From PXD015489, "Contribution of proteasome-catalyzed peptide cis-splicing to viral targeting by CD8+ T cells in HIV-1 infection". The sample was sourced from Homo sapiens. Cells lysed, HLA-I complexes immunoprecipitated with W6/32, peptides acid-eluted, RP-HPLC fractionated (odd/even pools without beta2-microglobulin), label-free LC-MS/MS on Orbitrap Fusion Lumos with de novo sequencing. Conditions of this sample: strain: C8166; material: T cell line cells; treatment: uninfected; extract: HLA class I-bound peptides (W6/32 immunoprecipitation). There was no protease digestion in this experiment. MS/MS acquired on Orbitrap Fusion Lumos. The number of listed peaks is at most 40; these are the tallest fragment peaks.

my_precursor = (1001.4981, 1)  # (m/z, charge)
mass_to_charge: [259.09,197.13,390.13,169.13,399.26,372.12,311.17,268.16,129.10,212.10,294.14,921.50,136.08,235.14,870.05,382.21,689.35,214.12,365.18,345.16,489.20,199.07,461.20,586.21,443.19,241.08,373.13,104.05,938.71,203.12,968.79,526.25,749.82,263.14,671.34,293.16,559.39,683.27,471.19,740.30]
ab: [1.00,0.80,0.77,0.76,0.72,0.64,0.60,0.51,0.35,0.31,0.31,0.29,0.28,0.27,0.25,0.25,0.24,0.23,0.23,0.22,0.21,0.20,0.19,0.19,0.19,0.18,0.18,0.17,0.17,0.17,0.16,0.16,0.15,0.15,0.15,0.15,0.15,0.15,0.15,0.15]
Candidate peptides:
1. EEMVNPVAL (99%)
Monoisotopic mass: 1000.4899 Da | Mass error: +0.9 ppm | Cleavages seen: 4 of 8 | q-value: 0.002 | Observed mass: 1000.491 Da | Stretches of unproven order: P6-L9
Peaks accounted for:
imm M 104.05
b2 259.09
int PVA 268.16
int VNP 311.17
int MVN 345.16
int NPVA 382.21
b3 390.13
y4 399.26
a4 461.20
b4-H2O 471.19
b4 489.20
b5-NH3 586.21
b6-NH3 683.27